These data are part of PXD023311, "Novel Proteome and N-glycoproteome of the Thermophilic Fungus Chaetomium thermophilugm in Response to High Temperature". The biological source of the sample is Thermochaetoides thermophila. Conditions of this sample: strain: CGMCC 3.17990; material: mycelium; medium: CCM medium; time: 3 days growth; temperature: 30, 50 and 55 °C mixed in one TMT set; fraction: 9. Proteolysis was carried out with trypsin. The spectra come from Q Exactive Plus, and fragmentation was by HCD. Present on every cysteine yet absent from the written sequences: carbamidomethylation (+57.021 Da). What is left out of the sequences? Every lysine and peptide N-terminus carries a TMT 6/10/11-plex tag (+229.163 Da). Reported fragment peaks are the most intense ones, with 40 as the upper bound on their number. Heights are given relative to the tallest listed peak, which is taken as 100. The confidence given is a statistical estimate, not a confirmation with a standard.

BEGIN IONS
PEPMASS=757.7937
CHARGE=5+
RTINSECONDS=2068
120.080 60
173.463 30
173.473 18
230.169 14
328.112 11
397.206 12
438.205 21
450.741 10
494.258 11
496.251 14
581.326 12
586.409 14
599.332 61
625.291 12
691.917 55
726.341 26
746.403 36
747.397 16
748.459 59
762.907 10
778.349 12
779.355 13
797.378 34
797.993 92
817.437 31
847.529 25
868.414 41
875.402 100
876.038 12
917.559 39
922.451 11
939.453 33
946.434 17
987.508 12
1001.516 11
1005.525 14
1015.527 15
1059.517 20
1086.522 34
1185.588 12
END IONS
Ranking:
* NPSAFATSPDDATASKPAVELAVFAAATESFSR - good, 90%
Precursor mass error: -1.1 ppm
Intensity explained: 44%
Backbone bonds with an ion: 12 of 32
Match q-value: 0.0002
Source protein: hydroxymethylglutaryl-CoA lyase (CTHT_0015700, G0S221)
Protein's organism: Chaetomium thermophilum
Measured neutral mass: 3783.932 Da
Residues whose order the peaks leave open: N1-A4, T7-S8, P9-A22, S30-R33
Peak identities: 120.080: imm F; 230.169: whole tag; 328.112: int(PDD); 397.206: int(PAVE); 496.251: y(4); 581.326: b(4)-H2O; 599.332: b(4); 625.291: y(5); 726.341: y(6); 746.403: b(5); 797.378: y(7); 817.437: b(6); 868.414: y(8); 939.453: y(9); 987.508: b(8)-H2O; 1001.516: b(16)-H2O²⁺; 1005.525: b(8); 1086.522: y(10); 1185.588: y(11)